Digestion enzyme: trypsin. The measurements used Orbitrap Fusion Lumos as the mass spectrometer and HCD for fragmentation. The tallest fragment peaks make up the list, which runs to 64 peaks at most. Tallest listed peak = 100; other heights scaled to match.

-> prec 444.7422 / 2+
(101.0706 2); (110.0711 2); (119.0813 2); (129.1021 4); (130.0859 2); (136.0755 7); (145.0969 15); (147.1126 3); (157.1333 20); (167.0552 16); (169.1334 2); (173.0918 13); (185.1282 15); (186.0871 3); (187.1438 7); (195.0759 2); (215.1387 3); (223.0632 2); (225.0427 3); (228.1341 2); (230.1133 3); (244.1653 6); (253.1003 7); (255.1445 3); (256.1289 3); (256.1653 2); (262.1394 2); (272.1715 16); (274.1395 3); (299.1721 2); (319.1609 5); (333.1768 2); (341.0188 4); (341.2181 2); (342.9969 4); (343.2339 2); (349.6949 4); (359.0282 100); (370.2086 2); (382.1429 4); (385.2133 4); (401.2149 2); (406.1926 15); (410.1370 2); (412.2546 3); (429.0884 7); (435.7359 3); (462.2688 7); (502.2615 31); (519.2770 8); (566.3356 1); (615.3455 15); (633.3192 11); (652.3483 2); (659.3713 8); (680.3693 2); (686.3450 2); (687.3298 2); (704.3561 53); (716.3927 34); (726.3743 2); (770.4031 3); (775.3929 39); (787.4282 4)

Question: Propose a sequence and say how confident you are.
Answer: LAANISGDK [near certain]

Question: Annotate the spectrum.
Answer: 129.1021 = y1-H2O+ | 130.0859 = y1-NH3+ | 147.1126 = y1+ | 157.1333 = a2+ | 185.1282 = b2+ | 256.1653 = b3+ | 262.1394 = y2+ | 299.1721 = int ANI | 319.1609 = y3+ | 370.2086 = b4+ | 406.1926 = y4+ | 435.7359 = precursor-H2O++ | 519.2770 = y5+ | 633.3192 = y6+ | 686.3450 = y7-H2O+ | 687.3298 = y7-NH3+ | 704.3561 = y7+ | 775.3929 = y8+
Another precursor seems to contribute: TATITEPR [z=2] - 173.0918 = b2+ | 272.1715 = y2+ | 274.1395 = b3+ | 401.2149 = y3+ | 502.2615 = y4+ | 615.3455 = y5+ | 716.3927 = y6+ | 787.4282 = y7+